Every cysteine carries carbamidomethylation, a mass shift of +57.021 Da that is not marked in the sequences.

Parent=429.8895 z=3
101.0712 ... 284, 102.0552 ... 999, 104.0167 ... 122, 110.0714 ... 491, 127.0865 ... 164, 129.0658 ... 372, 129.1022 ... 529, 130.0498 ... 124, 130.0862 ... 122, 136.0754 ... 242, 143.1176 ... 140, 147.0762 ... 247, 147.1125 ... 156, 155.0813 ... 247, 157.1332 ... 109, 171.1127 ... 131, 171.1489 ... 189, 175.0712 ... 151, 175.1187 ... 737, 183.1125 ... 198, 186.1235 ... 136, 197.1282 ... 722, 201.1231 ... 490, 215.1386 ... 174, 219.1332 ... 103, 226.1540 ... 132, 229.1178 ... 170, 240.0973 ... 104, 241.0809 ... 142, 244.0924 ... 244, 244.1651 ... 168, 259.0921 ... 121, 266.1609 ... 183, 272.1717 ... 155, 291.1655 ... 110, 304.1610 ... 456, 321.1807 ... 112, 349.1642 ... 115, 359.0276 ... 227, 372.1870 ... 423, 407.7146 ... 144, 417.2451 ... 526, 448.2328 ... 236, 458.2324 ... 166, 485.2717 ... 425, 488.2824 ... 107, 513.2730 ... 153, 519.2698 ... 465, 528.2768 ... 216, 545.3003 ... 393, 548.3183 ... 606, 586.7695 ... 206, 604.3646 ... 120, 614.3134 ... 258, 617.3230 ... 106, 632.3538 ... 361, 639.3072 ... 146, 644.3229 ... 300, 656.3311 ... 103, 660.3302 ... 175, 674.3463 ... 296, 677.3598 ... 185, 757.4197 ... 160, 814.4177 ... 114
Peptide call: KDGALEEQIER
P(correct): 99%
Formula: C53H90N16O21
Calculated mass: 1286.6466 Da
Explained intensity: 33%
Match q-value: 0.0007
Protein match: Nuclear cap-binding protein subunit 1 (Ncbp1, Q3UYV9)
Residues: 684-694
Taxon: Mus musculus
Observed mass: 1286.647 Da
Stretches of unproven order: K1-A4
Identified fragments: 175.12: y1 +R, 304.16: y2 +E, 417.25: y3 +I, 545.30: y4 +Q, 674.35: y5 +E, 372.19: b4, 485.27: b5 +L, 614.31: b6 +E, 528.28: y4-NH3, 656.33: y5-H2O, 244.09: int DGA, 101.07: imm(Q), 102.06: imm(E)

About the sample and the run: The specimen is from Mus musculus. Anti-Anks3 immunoprecipitation with Protein G magnetic beads; SDS-PAGE, 75 kDa band excised, in-gel reduction, alkylation and trypsin digestion; nanoACQUITY C18 nanoLC, Orbitrap HCD MS/MS, label-free quantitation, triplicate injections. The sample: strain: Pkd1 flox/flox; Pax8rtTA; TetOCre; material: primary kidney cell culture; extract: anti-Anks3 immunoprecipitate, 75 kDa gel band. Protease used: trypsin. The data come from Q Exactive Plus.